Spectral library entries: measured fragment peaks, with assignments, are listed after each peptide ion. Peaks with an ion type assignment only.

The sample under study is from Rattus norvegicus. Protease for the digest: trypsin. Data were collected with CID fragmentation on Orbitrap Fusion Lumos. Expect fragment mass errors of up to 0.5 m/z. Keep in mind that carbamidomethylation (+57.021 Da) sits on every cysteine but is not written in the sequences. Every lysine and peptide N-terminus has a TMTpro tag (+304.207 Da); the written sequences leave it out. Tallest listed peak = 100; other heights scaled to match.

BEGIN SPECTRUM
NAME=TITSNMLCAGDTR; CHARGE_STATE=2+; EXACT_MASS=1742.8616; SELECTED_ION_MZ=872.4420
#m/z;rel_int (%);Annotation
276.2;45;y2
406.3;16;b1
519.3;19;y5 or b2
792.5;14;y7
804.6;24;b5-NH3
821.5;22;b5
863.6;74;precursor-H2O++
952.5;20;b6
1065.6;22;b7
1124.5;18;y10
1225.6;32;y11
1338.6;17;y12
1468.8;100;b11
1469.8;35;b11 M+1
END SPECTRUM
Estimated confidence: confident, 99%

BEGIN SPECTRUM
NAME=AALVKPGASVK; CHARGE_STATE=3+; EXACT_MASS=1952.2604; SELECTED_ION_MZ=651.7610
#m/z;rel_int (%);Annotation
376.3;8;b1
447.3;9;b2
451.3;47;y1
452.3;11;y1 M+1
532.4;13;a3 or y2-H2O
546.5;100;b5++
550.5;11;y2
560.4;15;b3
619.3;11;y3-H2O
623.4;8;b7++
637.3;23;y3
638.1;10;y3 M+1
645.9;13;precursor-H2O+++
659.5;20;b4
697.6;9;y8++
702.5;8;b9++
752.1;17;b10++
754.2;9;y9++
789.8;15;y10++
862.6;80;y6
863.5;22;y6 M+1
END SPECTRUM
Estimated confidence: confident, 99%

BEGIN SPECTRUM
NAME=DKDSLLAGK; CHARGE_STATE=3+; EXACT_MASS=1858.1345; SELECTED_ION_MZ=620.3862
#m/z;rel_int (%);Annotation
420.3;13;b1
451.4;19;y1
452.3;7;y1 M+1
484.4;100;b3++
508.4;60;y2
509.4;7;y2 M+1
527.9;16;b4++
579.4;72;y3
580.5;24;y3 M+1
584.4;67;b5++
614.5;22;precursor-H2O+++
640.8;44;b6++
676.6;77;b7++
692.4;36;y4
693.4;10;y4 M+1
720.7;24;y8++
805.5;14;y5
892.6;48;y6
893.6;20;y6 M+1
END SPECTRUM
Estimated confidence: confident, 99%